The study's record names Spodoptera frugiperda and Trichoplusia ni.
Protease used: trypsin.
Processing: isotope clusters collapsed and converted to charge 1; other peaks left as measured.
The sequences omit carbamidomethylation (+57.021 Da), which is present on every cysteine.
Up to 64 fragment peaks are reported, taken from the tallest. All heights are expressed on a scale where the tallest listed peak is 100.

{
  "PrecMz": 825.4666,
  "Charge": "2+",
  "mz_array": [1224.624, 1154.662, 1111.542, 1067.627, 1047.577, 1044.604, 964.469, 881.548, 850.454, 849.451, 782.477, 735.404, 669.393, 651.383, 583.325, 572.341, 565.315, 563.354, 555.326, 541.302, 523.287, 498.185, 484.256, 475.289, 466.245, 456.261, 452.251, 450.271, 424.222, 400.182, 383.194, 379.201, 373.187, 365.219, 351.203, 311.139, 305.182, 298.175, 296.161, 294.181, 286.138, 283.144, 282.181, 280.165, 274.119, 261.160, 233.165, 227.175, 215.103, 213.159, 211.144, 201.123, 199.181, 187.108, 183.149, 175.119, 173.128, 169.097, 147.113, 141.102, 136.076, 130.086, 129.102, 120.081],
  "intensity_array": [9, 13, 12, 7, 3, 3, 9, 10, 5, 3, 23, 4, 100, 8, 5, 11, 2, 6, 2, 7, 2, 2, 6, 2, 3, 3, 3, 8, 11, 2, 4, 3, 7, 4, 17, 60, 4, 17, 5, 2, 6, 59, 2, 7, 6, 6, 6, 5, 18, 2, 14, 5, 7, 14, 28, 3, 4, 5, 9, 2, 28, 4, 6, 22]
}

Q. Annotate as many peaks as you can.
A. y_1 at 147.113, y_3 at 305.182, y_5 at 475.289, y_6 at 572.341, y_7 at 669.393, y_8 at 782.477, y_9 at 881.548, y_10 at 1067.627, y_11 at 1154.662, b_2 at 215.103, b_3 at 286.138, b_4 at 383.194, y_1-H2O at 129.102, y_1-NH3 at 130.086, y_2-NH3 at 201.123, y_7-H2O at 651.383, b_8-H2O at 850.454, a_2 at 187.108, internal-PIS-H2O at 280.165, internal-API at 282.181, internal-PIS at 298.175, internal-LPPG at 365.219, internal-SWV at 373.187, internal-PPGLS at 452.251, internal-PISW at 484.256, internal-PPGLSA at 523.287, internal-PISWV at 583.325

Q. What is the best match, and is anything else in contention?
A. {"DVAPISWVLPPGLSAK": 0.99}